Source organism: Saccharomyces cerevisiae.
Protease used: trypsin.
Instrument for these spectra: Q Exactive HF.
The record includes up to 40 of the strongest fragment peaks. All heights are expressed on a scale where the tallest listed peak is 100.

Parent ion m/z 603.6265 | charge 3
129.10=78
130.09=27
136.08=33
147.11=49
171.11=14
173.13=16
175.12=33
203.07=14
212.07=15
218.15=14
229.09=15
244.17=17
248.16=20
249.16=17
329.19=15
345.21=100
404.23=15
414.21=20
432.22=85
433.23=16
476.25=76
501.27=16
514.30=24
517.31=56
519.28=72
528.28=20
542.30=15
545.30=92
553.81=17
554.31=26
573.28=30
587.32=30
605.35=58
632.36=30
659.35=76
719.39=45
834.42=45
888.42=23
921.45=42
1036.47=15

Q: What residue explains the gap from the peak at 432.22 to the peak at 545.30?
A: The gap amounts to 113.08; the matching residue is leucine or isoleucine (L/I) at residue mass 113.08.

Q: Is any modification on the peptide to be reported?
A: No, none.

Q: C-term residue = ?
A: Residue: lysine (K).

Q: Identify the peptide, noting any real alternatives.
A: RSSTINNDSDSLSSPTK
Confidence: 99%

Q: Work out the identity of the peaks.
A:
mz,ion
129.10,y1-H2O
130.09,y1-NH3
147.11,y1
203.07,internal-DS
229.09,internal-NN
248.16,y2
345.21,y3
404.23,a4
414.21,b4-H2O
432.22,b4
517.31,a5
519.28,y5
528.28,b5-NH3
545.30,b5
632.36,y6
659.35,b6
719.39,y7
834.42,y8
888.42,b8
921.45,y9
1036.47,y10

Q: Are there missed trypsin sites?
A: The peptide has 1, after R1.

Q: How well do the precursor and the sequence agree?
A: The calculated value is m/z 603.6255, and the resulting error is +1.6 ppm.